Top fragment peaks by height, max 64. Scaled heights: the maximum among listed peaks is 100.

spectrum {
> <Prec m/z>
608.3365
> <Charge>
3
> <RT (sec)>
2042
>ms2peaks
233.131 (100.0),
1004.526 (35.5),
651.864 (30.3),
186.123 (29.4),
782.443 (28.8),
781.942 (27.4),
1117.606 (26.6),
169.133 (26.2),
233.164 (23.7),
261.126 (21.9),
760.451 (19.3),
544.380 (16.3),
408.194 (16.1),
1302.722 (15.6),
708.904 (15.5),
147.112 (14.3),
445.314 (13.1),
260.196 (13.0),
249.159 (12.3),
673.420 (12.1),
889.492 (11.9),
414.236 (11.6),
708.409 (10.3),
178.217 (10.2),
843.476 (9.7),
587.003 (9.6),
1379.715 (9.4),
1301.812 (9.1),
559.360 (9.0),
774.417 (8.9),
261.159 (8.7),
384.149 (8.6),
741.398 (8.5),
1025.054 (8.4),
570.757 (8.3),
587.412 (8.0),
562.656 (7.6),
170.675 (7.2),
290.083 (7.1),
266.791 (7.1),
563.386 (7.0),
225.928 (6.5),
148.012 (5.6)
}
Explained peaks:
147.112	y1 +K
260.196	y2 +I
445.314	y4 +GK
544.380	y5 +V
673.420	y6 +E
760.451	y7 +S
889.492	y8 +E
1004.526	y9 +D
1117.606	y10 +I
1302.722	y12 +GK
651.864	y12++
708.409	y13++ +I
781.942	y14++ +F
261.126	b2 +M[Oxidation]I
408.194	b3 +F
233.131	a2
587.003	precursor-CH4SO+++
186.123	GK internal
233.164	IF-CO internal
261.159	IF internal
414.236	GKID internal
782.443	y14++ 13C
Likeliest peptide: M[Oxidation]IFIGKIDESEVGKIK (confident)
Modified residues: oxidation on M1
Chemical formula: C82H139N19O25S
Cleavages seen: 12 of 15
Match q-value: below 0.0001
Protein: Efflux transporter, RND family, MFP subunit (Fjoh_1670, A5FJB1)
Neutral mass: 1821.988 Da

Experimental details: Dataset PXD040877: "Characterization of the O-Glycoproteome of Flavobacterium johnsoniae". Species: Flavobacterium johnsoniae UW101. Sample conditions: strain: UW101; extract: SDS-PAGE gel bands, trypsin digest. The digesting enzyme was trypsin. MS instrument: Orbitrap Fusion Lumos.